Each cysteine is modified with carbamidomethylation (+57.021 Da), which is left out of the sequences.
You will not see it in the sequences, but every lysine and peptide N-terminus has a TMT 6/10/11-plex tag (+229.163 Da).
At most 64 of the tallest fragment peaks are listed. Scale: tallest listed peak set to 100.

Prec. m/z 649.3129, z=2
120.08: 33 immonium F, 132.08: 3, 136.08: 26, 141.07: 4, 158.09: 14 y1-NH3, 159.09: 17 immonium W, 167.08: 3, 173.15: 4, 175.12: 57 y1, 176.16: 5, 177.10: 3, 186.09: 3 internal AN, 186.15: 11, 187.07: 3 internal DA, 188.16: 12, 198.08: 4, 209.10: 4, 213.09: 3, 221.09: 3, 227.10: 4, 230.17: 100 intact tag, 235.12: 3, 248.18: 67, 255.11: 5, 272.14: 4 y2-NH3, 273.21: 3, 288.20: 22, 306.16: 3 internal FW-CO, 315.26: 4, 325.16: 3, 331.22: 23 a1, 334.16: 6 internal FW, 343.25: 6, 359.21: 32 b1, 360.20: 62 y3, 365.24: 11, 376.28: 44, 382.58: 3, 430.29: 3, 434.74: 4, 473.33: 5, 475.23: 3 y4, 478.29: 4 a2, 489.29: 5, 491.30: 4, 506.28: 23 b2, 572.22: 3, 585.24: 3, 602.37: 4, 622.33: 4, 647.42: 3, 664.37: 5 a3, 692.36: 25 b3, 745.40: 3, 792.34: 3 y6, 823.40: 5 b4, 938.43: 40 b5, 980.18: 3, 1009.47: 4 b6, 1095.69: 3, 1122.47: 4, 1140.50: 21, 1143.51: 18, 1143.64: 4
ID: EFWMDANR (99%)
Molecular formula: C55[13C]4H85N14[15N]O16S | Monoisotopic mass: 1296.6124 Da | Error: -0.9 ppm | Explained intensity: 57% | Bond coverage: 7 of 7 | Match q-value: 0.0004 | Organism: Homo sapiens | Neutral mass: 1296.611 Da | Order taken from the database: none

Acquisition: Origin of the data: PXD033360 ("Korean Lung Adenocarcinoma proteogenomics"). Organism of origin: Homo sapiens. Sample details: material: lung tissue; clinical group: never-smoker lung adenocarcinoma without EGFR or ALK alteration; extract: tryptic peptides, high-pH reversed-phase fraction, global proteome; fraction: 16. Protease for the digest: trypsin. Instrument and fragmentation method: Q Exactive, HCD.